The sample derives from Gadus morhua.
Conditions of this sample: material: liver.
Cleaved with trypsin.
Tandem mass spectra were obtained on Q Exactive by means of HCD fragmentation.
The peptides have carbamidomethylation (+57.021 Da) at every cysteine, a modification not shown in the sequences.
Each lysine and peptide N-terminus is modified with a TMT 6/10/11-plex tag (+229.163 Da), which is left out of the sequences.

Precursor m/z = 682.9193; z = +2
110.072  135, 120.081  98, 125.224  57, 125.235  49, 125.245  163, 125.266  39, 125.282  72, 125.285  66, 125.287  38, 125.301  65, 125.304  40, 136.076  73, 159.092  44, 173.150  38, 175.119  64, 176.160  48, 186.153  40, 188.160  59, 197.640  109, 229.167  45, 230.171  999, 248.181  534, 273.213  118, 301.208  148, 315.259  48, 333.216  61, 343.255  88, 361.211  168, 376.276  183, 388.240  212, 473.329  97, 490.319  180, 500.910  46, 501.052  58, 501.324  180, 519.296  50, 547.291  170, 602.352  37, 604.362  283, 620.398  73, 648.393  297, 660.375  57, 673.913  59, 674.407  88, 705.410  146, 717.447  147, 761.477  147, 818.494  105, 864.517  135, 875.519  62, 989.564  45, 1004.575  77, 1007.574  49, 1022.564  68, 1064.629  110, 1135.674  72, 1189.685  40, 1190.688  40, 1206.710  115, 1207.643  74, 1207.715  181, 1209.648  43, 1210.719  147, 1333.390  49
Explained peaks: [(120.081, "imm. F"), (230.171, "cleaved tag"), (273.213, "a1"), (301.208, "b1"), (376.276, "y1"), (388.240, "b2"), (473.329, "a3"), (490.319, "y2"), (501.324, "b3"), (604.362, "y3"), (620.398, "a4"), (648.393, "b4"), (673.913, "precursor-18^2"), (674.407, "precursor-17^2"), (717.447, "y4"), (761.477, "b5"), (864.517, "y5"), (875.519, "b6"), (989.564, "b7"), (1064.629, "y7")]
Plausible peptides: {"ASLFINNK": "confident"}
Elemental formula: C57[13C]8H107N13[15N]2O16 | Bond coverage: 7 of 7 | Measured neutral mass: 1363.824 Da